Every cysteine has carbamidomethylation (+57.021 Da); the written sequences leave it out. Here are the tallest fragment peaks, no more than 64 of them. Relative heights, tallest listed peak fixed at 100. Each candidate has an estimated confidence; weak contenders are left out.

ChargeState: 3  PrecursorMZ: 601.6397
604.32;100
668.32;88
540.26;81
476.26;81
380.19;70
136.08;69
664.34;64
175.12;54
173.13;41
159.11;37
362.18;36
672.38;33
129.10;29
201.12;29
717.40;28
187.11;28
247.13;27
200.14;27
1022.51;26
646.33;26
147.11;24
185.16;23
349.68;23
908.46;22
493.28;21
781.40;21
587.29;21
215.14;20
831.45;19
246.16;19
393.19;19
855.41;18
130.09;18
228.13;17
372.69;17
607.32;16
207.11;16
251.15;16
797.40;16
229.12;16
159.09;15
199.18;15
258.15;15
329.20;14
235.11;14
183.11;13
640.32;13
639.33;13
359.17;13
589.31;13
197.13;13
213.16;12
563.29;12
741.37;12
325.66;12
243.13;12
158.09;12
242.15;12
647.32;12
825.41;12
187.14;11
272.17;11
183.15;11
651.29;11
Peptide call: ELHINGPFNIQFM[Oxidation]AR (99%)
Molecular formula: C81H123N23O22S
Matched intensity: 55%
Cleavages seen: 12 of 14
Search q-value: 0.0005
Measured neutral mass: 1801.897 Da
Interpreted peaks:
mz,ion
158.09,y1-NH3
175.12,y1
215.14,a2
243.13,b2
246.16,y2
329.20,y3-CH4SO
359.17,int. PFN
362.18,b3-H2O
372.69,b7-NH3(2+)
380.19,b3
393.19,y3
476.26,y4-CH4SO
493.28,b4
540.26,y4
589.31,b5-H2O
604.32,y5-CH4SO
607.32,b5
646.33,b6-H2O
647.32,b6-NH3
651.29,y5-NH3
664.34,b6
668.32,y5
717.40,y6-CH4SO
781.40,y6
831.45,y7-CH4SO
908.46,b8
1022.51,b9

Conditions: Protein digestion was performed with trypsin. Note that the data were acquired on Q Exactive with HCD fragmentation.